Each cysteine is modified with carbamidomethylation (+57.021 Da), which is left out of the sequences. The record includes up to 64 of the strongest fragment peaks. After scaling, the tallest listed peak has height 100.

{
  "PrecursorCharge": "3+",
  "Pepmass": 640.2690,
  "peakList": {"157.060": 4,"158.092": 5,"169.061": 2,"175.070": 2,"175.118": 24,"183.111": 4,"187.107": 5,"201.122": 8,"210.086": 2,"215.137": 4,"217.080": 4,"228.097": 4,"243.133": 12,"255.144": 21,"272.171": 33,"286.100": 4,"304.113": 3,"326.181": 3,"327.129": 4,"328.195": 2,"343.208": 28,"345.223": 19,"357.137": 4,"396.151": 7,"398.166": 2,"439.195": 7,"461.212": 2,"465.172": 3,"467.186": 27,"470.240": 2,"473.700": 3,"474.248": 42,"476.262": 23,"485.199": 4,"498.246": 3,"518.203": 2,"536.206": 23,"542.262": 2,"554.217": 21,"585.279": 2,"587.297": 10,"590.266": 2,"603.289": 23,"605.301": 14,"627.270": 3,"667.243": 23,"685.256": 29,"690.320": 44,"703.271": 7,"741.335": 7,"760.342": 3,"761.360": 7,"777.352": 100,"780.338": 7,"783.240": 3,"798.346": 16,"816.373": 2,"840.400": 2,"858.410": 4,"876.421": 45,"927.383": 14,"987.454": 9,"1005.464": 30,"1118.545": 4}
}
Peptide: SS[Phospho]AEGASMIEVSSEMAPR
Est. probability: 40%
Could also be: SSAEGAS[Phospho]MIEVSSEMAPR, 30%; S[Phospho]SAEGASMIEVSSEMAPR, 25%
The fragments leave the site open.
Precursor neutral mass: 1917.785 Da
Interpreted peaks for the leading candidate:
b2-H3PO4	157.060
y1-NH3	158.092
SS internal	175.070
y1	175.118
VS internal	187.107
IE-CO internal	215.137
SE internal	217.080
b3-H3PO4	228.097
IE internal	243.133
y2-NH3	255.144
y2	272.171
SSE-H2O internal	286.100
SSE internal	304.113
y3-NH3	326.181
y3	343.208
b4-H3PO4	357.137
y4	474.248
b6-H3PO4	485.199
y5-H2O	585.279
y5	603.289
y6	690.320
b8-H3PO4	703.271
y7	777.352
b8-H2O	783.240
y8-H2O	858.410
y8	876.421
y9-H2O	987.454
y9	1005.464
y10	1118.545

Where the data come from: Organism: Xenopus tropicalis. Sample conditions: material: whole embryo lysate, soluble fraction; genotype: mink1 crispant; treatment: Cas9 with mink1 sgRNA injection; time: stage 12. The instrument was LTQ Orbitrap Elite.